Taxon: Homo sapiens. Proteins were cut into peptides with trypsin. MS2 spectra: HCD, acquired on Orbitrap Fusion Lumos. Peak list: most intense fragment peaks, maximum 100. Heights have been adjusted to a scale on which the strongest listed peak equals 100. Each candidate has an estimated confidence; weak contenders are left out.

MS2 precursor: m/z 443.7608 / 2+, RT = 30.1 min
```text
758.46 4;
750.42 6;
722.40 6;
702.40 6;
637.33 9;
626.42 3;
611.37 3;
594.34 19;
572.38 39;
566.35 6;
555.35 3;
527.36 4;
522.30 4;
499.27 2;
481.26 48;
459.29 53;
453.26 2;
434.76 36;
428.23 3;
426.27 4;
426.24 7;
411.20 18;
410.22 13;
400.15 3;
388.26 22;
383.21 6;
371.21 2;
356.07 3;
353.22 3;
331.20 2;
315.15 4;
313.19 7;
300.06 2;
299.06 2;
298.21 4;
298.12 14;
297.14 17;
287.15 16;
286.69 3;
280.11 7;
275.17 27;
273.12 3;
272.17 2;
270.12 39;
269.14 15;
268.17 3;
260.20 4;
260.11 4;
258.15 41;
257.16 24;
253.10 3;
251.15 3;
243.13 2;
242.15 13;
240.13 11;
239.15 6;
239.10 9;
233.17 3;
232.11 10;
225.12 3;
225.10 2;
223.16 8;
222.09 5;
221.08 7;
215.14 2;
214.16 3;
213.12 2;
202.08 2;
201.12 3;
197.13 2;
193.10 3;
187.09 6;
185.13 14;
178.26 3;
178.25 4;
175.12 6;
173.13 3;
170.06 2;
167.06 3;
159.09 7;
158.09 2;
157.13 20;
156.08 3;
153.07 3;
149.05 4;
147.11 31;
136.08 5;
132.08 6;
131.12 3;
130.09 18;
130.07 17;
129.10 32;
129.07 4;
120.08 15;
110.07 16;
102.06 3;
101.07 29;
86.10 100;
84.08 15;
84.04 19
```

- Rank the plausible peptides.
  QWLAIQK 99%

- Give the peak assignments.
  Q-NH3 immonium at 84.04; K-NH3 immonium at 84.08; L/I immonium at 86.10; a1 at 101.07; y1-H2O at 129.10; y1-NH3 at 130.09; y1 at 147.11; int(LA-CO) at 157.13; W immonium at 159.09; int(LA) at 185.13; int(IQ-CO) at 214.16; int(IQ) at 242.15; y2-H2O at 257.16; y2-NH3 at 258.15; y2 at 275.17; y5^2 at 286.69; a2 at 287.15; b2-H2O at 297.14; b2-NH3 at 298.12; int(LAI) at 298.21; int(AIQ) at 313.19; b2 at 315.15; int(WLA) at 371.21; y3 at 388.26; b3-H2O at 410.22; b3-NH3 at 411.20; int(LAIQ) at 426.27; b3 at 428.23; prec-H2O^2 at 434.76; y4 at 459.29; b4-H2O at 481.26; b4 at 499.27; y5-NH3 at 555.35; y5 at 572.38; b5-H2O at 594.34; b6-H2O at 722.40; y6 at 758.46

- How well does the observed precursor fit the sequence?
  With a calculated m/z of 443.7609, the error comes to -0.2 ppm.

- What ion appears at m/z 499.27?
  That's b4 at m/z 499.27, in other words the first 4 residues (QWLA), charge 1+.

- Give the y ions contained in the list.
  y1, y2, y3, y4, y5 and y6.

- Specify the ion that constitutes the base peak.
  The ion L/I immonium accounts for m/z 86.10: the immonium ion of leucine or isoleucine.